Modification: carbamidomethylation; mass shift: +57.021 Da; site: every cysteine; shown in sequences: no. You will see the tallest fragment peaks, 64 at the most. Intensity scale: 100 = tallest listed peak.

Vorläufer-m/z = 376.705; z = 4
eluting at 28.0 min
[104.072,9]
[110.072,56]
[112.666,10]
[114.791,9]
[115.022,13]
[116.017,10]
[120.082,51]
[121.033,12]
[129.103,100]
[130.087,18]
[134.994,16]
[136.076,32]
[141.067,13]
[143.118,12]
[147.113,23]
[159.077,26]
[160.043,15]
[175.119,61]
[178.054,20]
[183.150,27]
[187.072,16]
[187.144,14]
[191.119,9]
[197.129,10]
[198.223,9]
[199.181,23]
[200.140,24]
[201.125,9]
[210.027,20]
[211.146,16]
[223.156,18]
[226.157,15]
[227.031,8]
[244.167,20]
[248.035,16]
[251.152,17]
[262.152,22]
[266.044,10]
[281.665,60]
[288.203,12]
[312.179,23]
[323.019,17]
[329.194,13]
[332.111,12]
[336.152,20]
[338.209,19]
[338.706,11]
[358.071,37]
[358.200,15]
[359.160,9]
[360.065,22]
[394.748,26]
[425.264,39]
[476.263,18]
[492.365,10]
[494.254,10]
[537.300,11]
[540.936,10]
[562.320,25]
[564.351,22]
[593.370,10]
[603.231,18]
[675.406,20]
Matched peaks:
ion	m/z
y1 +R	175.119
y2 +H	312.179
y3 +I	425.264
y4 +H	562.320
y4^2	281.665
y5 +L	675.406
y5^2	338.209
y6^2 +L	394.748
b5	603.231
imm H	110.072
ID: CRDNGLLLHIHR - high
Modified residues: only the fixed ones; Chemical formula: C63H106N24O17S; Calculated mass: 1502.7888 Da; Bond coverage: 7 of 11; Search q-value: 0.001; Taxon: Arabidopsis thaliana; Order taken from the database: C1-G5

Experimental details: Sample species: Arabidopsis thaliana. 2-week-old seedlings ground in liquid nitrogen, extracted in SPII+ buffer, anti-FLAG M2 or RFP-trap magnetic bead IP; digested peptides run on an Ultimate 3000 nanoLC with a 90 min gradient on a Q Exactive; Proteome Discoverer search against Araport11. Sample conditions: strain: Col-0; material: seedlings; time: 2 weeks old. The peptides come from proteins digested with trypsin. Fragmentation was carried out by HCD, with Q Exactive as the instrument.